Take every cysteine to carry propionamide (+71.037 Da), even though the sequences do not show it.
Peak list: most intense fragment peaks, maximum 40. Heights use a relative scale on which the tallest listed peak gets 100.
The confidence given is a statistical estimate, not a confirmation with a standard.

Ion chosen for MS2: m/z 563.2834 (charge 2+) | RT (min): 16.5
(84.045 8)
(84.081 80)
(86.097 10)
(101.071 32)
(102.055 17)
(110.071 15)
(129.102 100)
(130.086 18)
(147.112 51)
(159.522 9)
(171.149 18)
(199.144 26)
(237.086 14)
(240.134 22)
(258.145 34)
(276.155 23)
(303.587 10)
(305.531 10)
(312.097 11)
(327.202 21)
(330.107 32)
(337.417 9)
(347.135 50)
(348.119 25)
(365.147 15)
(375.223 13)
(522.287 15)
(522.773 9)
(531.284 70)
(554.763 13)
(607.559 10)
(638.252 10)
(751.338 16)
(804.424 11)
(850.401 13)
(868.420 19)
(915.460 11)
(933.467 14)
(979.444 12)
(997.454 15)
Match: KEGM[+15.9949]AAFVEK 99%
Mods: oxidation on M4
Formula: C49H80N12O16S
Theoretical neutral mass: 1124.5536 Da
Mass error: -1.2 ppm
Matched intensity: 68%
Cleavages seen: 6 of 9
Source protein: Enoyl-CoA hydratase, mitochondrial (ECHS1, Q58DM8)
Position in protein: 273-282
Residues whose order the peaks leave open: G3-A6
Fragment annotation: 84.045 = imm E-H2O | 84.081 = imm K-NH3 | 102.055 = imm E | 129.102 = y1-H2O | 130.086 = y1-NH3 | 147.112 = y1 | 240.134 = b2-H2O | 258.145 = b2 | 276.155 = y2 | 347.135 = int GM[+15.9949]AA | 375.223 = y3 | 522.287 = y4 | 531.284 = precursor-CH4SO++ | 554.763 = precursor-NH3++ | 751.338 = b7 | 804.424 = y8-CH4SO | 850.401 = b8 | 868.420 = y8 | 933.467 = y9-CH4SO | 979.444 = b9 | 997.454 = y9

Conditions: The origin of the sample is Bos taurus. Proteins were proteolysed with trypsin. Note that the instrument was Q Exactive HF.